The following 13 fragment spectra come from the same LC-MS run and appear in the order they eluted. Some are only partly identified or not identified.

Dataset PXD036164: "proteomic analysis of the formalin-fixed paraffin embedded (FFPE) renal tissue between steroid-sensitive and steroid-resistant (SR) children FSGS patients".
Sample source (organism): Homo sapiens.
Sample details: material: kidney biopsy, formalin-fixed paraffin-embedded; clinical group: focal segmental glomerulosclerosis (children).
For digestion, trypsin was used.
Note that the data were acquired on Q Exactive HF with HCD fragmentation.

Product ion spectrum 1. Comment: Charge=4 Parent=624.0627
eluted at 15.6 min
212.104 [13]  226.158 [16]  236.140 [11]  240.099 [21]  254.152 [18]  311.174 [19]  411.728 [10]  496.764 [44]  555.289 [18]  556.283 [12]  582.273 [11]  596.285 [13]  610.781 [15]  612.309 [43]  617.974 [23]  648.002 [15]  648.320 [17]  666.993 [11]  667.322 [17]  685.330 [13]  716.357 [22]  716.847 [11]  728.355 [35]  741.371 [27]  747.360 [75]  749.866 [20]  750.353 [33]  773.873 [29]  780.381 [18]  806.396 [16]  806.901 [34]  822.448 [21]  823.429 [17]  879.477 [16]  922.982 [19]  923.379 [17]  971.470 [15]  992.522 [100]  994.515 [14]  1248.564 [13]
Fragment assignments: 555.289 [y5] | 612.309 [y6 +G] | 822.448 [y8 +PI] | 411.728 [y8(2+)] | 879.477 [y9 +G] | 992.522 [y10 +P(+15.99)] | 496.764 [y10(2+)] | 716.357 [y15(2+)] | 773.873 [y16(2+) +D] | 971.470 [y20(2+)] | 666.993 [y21(3+) +G] | 728.355 [y23(3+) +PS] | 747.360 [y24(3+) +G] | 780.381 [y25(3+) +V] | 254.152 [b3 +GPV] | 311.174 [b4 +G] | 236.140 [b3-18] | 226.158 [a3] | 667.322 [y21(3+)+i]
Shortlist:
* GPVGPSGPP(+15.99)GKDGTSGHP(+15.99)GPIGP(+15.99)P(+15.99)GPR, probability 35%

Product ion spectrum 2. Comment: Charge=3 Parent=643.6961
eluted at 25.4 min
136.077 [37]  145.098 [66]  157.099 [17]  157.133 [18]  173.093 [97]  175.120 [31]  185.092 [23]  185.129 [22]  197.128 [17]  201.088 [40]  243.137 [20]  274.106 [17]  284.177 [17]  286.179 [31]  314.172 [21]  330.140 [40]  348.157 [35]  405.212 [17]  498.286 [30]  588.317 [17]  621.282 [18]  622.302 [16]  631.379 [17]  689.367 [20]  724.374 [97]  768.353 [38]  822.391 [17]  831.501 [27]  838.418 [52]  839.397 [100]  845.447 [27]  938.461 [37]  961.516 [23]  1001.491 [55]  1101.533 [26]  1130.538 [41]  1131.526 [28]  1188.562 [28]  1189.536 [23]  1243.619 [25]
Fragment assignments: 175.120 [y1 +R] | 631.379 [y5] | 831.501 [y7 +SI] | 961.516 [b8]
Shortlist:
* K(+14.02)HLEINPDHSIIETLR, probability 25%
* KHLE(+14.02)INPDHSIIETLR, probability 10%
* KHLEINPD(+14.02)HSIIETLR, probability 5%
The peaks do not settle the modification site.

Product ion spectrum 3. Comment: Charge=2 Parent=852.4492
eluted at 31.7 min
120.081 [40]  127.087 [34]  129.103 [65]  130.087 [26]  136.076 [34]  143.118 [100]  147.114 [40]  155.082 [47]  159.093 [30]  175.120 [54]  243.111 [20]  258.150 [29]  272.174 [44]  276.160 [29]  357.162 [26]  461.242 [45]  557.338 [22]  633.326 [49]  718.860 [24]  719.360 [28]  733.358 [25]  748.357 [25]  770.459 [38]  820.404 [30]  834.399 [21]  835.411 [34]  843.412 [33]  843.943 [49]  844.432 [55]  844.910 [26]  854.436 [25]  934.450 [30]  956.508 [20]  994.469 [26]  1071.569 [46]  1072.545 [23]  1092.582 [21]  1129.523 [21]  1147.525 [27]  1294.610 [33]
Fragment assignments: 147.114 [y1 +K] | 276.160 [y2 +E] | 461.242 [y4 +GQ] | 633.326 [y6 +TA] | 748.357 [y7 +D] | 934.450 [y8 +W] | 1147.525 [y10 +NV] | 1294.610 [y11 +F] | 718.860 [y12(2+) +K(+14.02)] | 155.082 [b2 +GP] | 557.338 [b5 +IK(+14.02)F] | 770.459 [b7 +NV] | 1071.569 [b9 +WD] | 129.103 [y1-18] | 130.087 [y1-17] | 258.150 [y2-18] | 1129.523 [y10-18] | 127.087 [a2] | 843.943 [parent-17(2+)] | 120.081 [imm(F)] | 159.093 [imm(W)] | 719.360 [y12(2+)+i]
Shortlist:
* GPIK(+14.02)FNVWDTAGQEK, probability 90%
Chemical formula: C78H118N20O23
Calculated monoisotopic mass: 1702.8679 Da
Mass error: +9.4 ppm
From protein: GTP-binding nuclear protein Ran (RAN, P62826)
Species: Homo sapiens

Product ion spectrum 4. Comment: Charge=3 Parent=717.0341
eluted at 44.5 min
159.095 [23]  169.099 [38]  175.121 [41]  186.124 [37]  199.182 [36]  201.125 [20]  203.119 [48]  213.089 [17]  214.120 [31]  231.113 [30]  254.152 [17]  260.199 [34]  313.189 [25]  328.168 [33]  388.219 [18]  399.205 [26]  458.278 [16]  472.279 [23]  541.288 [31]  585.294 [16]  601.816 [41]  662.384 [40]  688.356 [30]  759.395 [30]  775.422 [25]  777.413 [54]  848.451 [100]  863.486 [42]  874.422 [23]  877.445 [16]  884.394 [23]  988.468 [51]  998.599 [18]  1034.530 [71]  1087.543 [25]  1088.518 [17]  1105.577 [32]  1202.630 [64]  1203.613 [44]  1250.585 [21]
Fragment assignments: 175.121 [y1 +R] | 541.288 [y5] | 688.356 [y6 +F] | 759.395 [y7 +A] | 874.422 [y8 +D] | 988.468 [y9 +N] | 1087.543 [y10 +V] | 1250.585 [y11 +Y] | 254.152 [b3-18]
Shortlist:
* ASLSK(+27.99)LGDVYVNDAFGTAHR, probability 30%
* (+27.99)-ASLSKLGDVYVNDAFGTAHR, probability 10%
The peaks do not settle the modification site.

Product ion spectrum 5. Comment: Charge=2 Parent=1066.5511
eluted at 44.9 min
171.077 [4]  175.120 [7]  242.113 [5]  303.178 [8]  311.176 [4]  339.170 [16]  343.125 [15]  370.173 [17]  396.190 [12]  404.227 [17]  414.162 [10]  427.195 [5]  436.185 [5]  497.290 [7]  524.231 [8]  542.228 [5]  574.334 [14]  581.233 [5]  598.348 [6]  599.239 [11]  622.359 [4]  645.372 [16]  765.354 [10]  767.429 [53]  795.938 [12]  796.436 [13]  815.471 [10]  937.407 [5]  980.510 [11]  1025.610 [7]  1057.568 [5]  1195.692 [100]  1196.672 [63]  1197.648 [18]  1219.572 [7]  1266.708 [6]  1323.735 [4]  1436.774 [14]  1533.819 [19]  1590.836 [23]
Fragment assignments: nothing assigned
Shortlist: unidentified

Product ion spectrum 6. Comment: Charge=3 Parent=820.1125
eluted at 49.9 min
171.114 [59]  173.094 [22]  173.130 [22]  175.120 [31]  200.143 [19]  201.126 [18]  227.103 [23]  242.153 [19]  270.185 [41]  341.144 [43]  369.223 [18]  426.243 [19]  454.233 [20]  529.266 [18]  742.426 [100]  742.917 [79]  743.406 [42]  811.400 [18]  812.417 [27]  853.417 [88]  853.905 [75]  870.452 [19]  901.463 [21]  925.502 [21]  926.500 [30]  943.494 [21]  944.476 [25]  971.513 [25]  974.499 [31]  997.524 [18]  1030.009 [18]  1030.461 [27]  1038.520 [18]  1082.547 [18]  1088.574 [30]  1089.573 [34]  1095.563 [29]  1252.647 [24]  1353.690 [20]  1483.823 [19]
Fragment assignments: 529.266 [y5] | 1483.823 [y13] | 742.426 [y13(2+)] | 974.499 [y17(2+)] | 1038.520 [y18(2+) +Q] | 171.114 [b2 +VA] | 270.185 [b3 +V] | 426.243 [y8-18(2+)] | 1030.009 [y18-17(2+)]
Shortlist:
* VAVIQFSDDPK(+14.02)VEFLLNAHSSK, probability 25%
* VAVIQFSDDPKVE(+14.02)FLLNAHSSK, probability 10%
The peaks do not settle the modification site.

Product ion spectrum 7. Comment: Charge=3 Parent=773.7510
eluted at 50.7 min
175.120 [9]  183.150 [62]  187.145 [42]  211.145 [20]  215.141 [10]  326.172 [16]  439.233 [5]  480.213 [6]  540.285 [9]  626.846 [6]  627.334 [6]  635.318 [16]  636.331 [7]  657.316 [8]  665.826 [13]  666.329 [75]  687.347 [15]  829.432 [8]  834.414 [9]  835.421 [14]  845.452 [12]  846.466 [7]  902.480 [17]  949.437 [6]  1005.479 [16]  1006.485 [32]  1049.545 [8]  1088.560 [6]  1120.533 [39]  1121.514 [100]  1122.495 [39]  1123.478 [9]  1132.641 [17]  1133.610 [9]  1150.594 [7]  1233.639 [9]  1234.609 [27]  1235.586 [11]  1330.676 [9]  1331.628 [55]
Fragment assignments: 175.120 [y1 +R] | 635.318 [y5] | 845.452 [y7 +PI] | 902.480 [y8 +G] | 1049.545 [y9 +F] | 1150.594 [y10 +T] | 626.846 [b11-18(2+)] | 627.334 [b11-17(2+)]
Shortlist:
* YSEGIK(+14.02)HVLQTFGPIPEFSR, probability 30%
* YSE(+14.02)GIKHVLQTFGPIPEFSR, probability 10%
The peaks do not settle the modification site.

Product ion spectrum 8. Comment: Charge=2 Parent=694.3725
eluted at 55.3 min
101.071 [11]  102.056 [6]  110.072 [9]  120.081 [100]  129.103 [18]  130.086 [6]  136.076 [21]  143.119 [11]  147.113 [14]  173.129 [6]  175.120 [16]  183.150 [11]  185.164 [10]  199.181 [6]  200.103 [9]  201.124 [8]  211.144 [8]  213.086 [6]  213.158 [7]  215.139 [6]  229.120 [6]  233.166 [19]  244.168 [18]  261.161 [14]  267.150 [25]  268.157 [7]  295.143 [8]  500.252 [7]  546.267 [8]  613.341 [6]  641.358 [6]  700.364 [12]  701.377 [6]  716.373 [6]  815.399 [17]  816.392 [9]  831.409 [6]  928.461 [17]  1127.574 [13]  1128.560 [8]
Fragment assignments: 175.120 [y1 +R] | 500.252 [y4 +ID(-18.01)D] | 613.341 [y5 +I] | 700.364 [y6 +S] | 815.399 [y7 +D] | 928.461 [y8 +L] | 1127.574 [y10 +AQ] | 261.161 [b2 +IF] | 233.166 [a2] | 173.129 [int. SI-28] | 200.103 [int. AQ] | 201.124 [int. SI] | 229.120 [int. LD] | 101.071 [imm(Q)] | 120.081 [imm(F)]
Shortlist:
* IFAQLDSIID(-18.01)DR, probability 45%
* IFAQLDSIIDD(-18.01)R, probability 45%
The peaks do not settle the modification site.
From protein: Lambda-crystallin homolog (CRYL1, Q9Y2S2)
Species: Homo sapiens

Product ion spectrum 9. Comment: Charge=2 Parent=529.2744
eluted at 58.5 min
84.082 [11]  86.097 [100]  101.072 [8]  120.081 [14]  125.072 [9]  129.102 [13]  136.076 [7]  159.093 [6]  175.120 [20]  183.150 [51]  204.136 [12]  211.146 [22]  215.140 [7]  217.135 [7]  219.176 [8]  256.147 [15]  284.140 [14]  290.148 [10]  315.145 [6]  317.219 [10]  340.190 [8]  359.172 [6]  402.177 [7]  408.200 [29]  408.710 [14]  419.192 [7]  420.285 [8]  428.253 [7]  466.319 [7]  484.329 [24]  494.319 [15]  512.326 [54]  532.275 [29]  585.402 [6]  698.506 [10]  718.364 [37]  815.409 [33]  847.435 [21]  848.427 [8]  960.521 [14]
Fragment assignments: 175.120 [y1 +R] | 290.148 [y2 +D] | 419.192 [y3 +E] | 532.275 [y4 +L] | 718.364 [y5 +W] | 815.409 [y6 +P] | 340.190 [b3 +(+27.99)-TIP] | 215.140 [a2] | 183.150 [int. IP-28] | 211.146 [int. IP] | 256.147 [int. PW-28] | 284.140 [int. PW] | 86.097 [imm(L/I)] | 159.093 [imm(W)]
Shortlist:
* (+27.99)-TIPWLEDR, probability 90%
Chemical formula: C48H72N12O15
Calculated monoisotopic mass: 1056.5240 Da
Mass error: +9.7 ppm
From protein: Alpha-actinin-4 (ACTN4, O43707)
Species: Homo sapiens

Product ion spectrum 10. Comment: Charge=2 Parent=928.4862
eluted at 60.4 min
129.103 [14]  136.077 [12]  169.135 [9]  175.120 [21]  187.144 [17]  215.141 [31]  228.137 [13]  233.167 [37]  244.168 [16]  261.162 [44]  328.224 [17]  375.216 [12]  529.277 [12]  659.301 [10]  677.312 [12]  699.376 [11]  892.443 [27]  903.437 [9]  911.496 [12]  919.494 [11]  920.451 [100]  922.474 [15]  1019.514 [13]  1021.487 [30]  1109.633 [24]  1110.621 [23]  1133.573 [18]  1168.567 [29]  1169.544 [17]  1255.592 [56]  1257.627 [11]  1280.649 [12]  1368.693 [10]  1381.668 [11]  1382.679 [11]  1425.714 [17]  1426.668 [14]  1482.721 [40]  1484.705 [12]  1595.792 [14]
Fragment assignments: 175.120 [y1 +R] | 892.443 [y7] | 1021.487 [y8 +E] | 1168.567 [y9 +F] | 1255.592 [y10 +S] | 1482.721 [y13 +GGL] | 1595.792 [y14 +I] | 261.162 [b2 +LF] | 233.167 [a2] | 228.137 [int. IGG]
Shortlist:
* LFIGGLSFETTEE(+57.02)SLR, probability 20%
* LFIGGLSFETTE(+57.02)ESLR, probability 20%
The peaks do not settle the modification site.

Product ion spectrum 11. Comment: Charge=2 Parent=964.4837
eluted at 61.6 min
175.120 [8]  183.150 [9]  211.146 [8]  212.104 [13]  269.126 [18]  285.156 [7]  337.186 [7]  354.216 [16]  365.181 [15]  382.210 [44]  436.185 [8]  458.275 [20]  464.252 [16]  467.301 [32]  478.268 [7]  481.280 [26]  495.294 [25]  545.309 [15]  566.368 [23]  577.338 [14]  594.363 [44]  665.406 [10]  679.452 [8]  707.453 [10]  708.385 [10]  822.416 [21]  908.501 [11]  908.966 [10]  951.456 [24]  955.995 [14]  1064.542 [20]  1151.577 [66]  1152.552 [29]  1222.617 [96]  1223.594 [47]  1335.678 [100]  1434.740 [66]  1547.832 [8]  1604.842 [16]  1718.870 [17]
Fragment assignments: nothing assigned
Shortlist:
* HAQAVEELTEQLEQFK(+27.99), probability 40%
* GVGAAVM(+15.99)RYNTVTGSWSR, probability 15%

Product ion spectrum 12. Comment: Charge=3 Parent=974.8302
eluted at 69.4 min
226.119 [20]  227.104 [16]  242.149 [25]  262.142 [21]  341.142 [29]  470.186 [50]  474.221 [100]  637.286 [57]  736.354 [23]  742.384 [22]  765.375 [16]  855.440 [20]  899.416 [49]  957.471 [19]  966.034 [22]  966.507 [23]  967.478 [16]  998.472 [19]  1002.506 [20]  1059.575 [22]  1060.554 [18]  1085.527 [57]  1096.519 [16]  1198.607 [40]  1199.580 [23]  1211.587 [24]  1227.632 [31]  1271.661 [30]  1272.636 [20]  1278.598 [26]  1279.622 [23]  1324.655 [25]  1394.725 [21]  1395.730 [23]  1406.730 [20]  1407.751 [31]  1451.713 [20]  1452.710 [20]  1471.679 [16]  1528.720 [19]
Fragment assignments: 262.142 [y2 +DK] | 474.221 [y4 +PD] | 637.286 [y5 +Y] | 736.354 [y6 +V] | 899.416 [y7 +Y] | 998.472 [y8 +V] | 1085.527 [y9 +S] | 1198.607 [y10 +L] | 1394.725 [y12 +PV] | 1451.713 [y13 +G] | 341.142 [b3 +DPQ] | 470.186 [b4 +E] | 1324.655 [b11] | 1528.720 [b13 +FG] | 226.119 [int. PQ] | 227.104 [int. EP] | 742.384 [int. PIMK(+14.02)EE] | 1395.730 [y12+i] | 1452.710 [y13+i]
Shortlist:
* DPQEPIMK(+14.02)EEIFGPVLSVYVYPDDK, probability 50%
* DPQEPIMKE(+14.02)EIFGPVLSVYVYPDDK, probability 15%
* DPQEPIMKEE(+14.02)IFGPVLSVYVYPDDK, probability 15%
The peaks do not settle the modification site.
From protein: Delta-1-pyrroline-5-carboxylate dehydrogenase, mitochondrial (ALDH4A1, P30038)
Species: Homo sapiens

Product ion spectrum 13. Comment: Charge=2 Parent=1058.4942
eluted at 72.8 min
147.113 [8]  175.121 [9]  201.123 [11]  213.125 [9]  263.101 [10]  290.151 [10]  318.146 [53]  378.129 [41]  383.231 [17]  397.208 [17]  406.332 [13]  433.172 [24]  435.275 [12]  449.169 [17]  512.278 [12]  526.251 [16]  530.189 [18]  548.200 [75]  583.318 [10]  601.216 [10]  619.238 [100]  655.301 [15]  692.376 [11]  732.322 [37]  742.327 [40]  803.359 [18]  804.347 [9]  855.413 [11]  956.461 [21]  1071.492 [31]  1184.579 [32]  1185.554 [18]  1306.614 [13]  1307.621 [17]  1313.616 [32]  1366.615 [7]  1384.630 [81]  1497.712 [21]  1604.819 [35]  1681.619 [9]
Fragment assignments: 147.113 [y1 +K] | 397.208 [y3 +SY] | 526.251 [y4 +E] | 655.301 [y5 +E] | 742.327 [y6 +S] | 855.413 [y7 +L] | 956.461 [y8 +T] | 1071.492 [y9 +D] | 1184.579 [y10 +L] | 1313.616 [y11 +E] | 318.146 [b3 +(+27.99)-AAF] | 433.172 [b4 +D] | 548.200 [b5 +D] | 619.238 [b6 +A] | 732.322 [b7 +I] | 803.359 [b8 +A] | 530.189 [b5-18] | 290.151 [a3] | 201.123 [int. LS] | 263.101 [int. FD] | 378.129 [int. FDD] | 449.169 [int. AFDD]
Shortlist:
* (+27.99)-AAFDDAIAELDTLSEESYK, probability 90%
Chemical formula: C92H138N20O37
Calculated monoisotopic mass: 2114.9532 Da
Mass error: +9.8 ppm
From protein: 14-3-3 protein epsilon (YWHAE, P62258)
Species: Homo sapiens